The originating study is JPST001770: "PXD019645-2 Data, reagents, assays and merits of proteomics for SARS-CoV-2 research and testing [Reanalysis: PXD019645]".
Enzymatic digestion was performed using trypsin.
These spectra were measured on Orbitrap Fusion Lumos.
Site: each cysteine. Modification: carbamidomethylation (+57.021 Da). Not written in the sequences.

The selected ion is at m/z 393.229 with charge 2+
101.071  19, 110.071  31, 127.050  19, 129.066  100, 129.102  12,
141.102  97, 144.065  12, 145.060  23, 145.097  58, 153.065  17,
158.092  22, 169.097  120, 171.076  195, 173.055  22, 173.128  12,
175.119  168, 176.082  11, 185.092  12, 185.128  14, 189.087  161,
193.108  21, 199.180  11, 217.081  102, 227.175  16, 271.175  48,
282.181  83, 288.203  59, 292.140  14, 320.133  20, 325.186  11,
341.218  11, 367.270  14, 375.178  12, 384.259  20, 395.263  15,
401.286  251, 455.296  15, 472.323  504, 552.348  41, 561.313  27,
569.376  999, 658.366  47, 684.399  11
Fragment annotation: 175.119 (y1 +R); 288.203 (y2 +L); 401.286 (y3 +L); 472.323 (y4 +A); 569.376 (y5 +P); 684.399 (y6 +D); 217.081 (b2 +TD); 158.092 (y1-NH3); 271.175 (y2-NH3); 384.259 (y3-NH3); 455.296 (y4-NH3); 552.348 (y5-NH3); 189.087 (a2); 141.102 (internal PA-CO); 169.097 (internal PA); 185.128 (internal AL); 199.180 (internal LL-CO); 227.175 (internal LL); 282.181 (internal PAL); 395.263 (internal PALL)
Best hit: TDPALLR (firm)
Modifications: none
Elemental formula: C34H60N10O11
Share of listed intensity explained: 79%
Cleavages seen: 6 of 6
Observed mass: 784.443 Da